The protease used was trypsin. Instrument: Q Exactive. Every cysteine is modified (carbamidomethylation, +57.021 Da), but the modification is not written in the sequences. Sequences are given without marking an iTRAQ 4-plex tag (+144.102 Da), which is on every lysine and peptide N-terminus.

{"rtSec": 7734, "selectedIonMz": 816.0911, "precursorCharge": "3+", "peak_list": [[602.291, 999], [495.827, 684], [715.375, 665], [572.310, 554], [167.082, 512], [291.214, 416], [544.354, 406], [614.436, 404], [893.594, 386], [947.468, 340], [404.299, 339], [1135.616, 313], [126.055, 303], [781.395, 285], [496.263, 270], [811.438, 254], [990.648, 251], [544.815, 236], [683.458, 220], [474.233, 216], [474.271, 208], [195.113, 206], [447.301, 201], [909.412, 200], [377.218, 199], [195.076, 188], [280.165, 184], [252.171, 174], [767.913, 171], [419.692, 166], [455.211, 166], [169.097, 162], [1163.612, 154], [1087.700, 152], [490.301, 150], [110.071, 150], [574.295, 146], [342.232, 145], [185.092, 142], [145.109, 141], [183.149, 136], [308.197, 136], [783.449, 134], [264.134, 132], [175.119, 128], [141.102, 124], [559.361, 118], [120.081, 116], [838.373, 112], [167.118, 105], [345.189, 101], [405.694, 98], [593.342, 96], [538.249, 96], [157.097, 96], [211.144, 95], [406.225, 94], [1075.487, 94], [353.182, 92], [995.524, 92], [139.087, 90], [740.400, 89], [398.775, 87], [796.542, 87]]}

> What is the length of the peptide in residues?
20 amino acid residues.

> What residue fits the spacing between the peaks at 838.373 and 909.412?
The gap is 71.039, which matches alanine (A), residue mass 71.037.

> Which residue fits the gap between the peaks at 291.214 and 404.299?
It works out to 113.085, which fits leucine or isoleucine (L/I) (residue mass 113.084).

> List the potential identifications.
1. RMAS[+79.9663]PAAPSPAPPPIS[+79.9663]PIIK, 0.99

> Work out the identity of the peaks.
291.214 -> y1, 404.299 -> y2, 614.436 -> y4, 544.815 -> y8++, 593.342 -> y9++, 838.373 -> b6, 419.692 -> b6++, 909.412 -> b7, 455.211 -> b7++, 683.458 -> y5-H3PO4, 342.232 -> y5-H3PO4++, 796.542 -> y6-H3PO4, 398.775 -> y6-H3PO4++, 893.594 -> y7-H3PO4, 447.301 -> y7-H3PO4++, 990.648 -> y8-H3PO4, 495.827 -> y8-H3PO4++, 1087.700 -> y9-H3PO4, 544.354 -> y9-H3PO4++, 572.310 -> b4-H3PO4, 740.400 -> b6-H3PO4, 811.438 -> b7-H3PO4, 406.225 -> b7-H3PO4++, 995.524 -> b9-H3PO4, 1075.487 -> b9-H2O, 538.249 -> b9-H2O++, 1163.612 -> b11-H3PO4, 141.102 -> int. PA-CO, 157.097 -> int. PS-CO, 167.082 -> int. PS-H2O, 167.118 -> int. PP-CO, 169.097 -> int. PA, 183.149 -> int. PI-CO, 185.092 -> int. PS, 195.113 -> int. PP, 211.144 -> int. PI, 308.197 -> int. PPI, 353.182 -> int. APSP, 145.109 -> whole tag

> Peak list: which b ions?
b6 and b7.

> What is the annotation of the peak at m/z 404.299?
m/z 404.299 corresponds to y2, i.e. the last 2 residues (IK), charge 1+.